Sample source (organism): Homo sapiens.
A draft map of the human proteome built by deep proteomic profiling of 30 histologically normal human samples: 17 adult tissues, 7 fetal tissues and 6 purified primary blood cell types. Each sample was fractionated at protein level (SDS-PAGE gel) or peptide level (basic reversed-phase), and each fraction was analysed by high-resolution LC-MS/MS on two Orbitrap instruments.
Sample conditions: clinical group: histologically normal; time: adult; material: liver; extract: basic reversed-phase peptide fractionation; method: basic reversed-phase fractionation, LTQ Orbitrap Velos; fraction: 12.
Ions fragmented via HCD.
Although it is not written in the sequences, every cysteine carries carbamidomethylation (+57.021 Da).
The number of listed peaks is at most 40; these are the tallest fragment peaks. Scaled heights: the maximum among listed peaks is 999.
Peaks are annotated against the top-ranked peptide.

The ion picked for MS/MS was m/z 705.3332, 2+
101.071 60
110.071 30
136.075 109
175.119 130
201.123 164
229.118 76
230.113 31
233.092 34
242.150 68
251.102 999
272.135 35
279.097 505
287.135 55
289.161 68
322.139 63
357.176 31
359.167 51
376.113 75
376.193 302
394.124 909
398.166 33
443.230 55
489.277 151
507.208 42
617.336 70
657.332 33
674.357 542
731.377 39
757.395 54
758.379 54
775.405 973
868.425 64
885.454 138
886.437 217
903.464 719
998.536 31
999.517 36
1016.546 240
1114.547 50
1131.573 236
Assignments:
- 175.119: y1
- 289.161: y2
- 376.193: y3
- 489.277: y4
- 617.336: y5
- 674.357: y6
- 775.405: y7
- 903.464: y8
- 1016.546: y9
- 1131.573: y10
- 279.097: b2
- 394.124: b3
- 507.208: b4
- 272.135: y2-NH3
- 359.167: y3-NH3
- 657.332: y6-NH3
- 757.395: y7-H2O
- 758.379: y7-NH3
- 885.454: y8-H2O
- 886.437: y8-NH3
- 443.230: y8-H2O(2+)
- 998.536: y9-H2O
- 999.517: y9-NH3
- 1114.547: y10-NH3
- 376.113: b3-H2O
- 251.102: a2
- 201.123: internal IS
- 229.118: internal DL
- 230.113: internal QT
- 242.150: internal LQ
- 287.135: internal QTG
- 357.176: internal DLQ
- 101.071: immonium Q
- 136.075: immonium Y
Proposed sequence: DYDLQTGQISNR, high, 99%
Mods: none; Formula: C58H92N18O23; Mass error: -4.6 ppm; Matched intensity: 97%; Bond coverage: 10 of 11; Observed mass: 1408.652 Da; Order not fixed by the main ion series: D1-Y2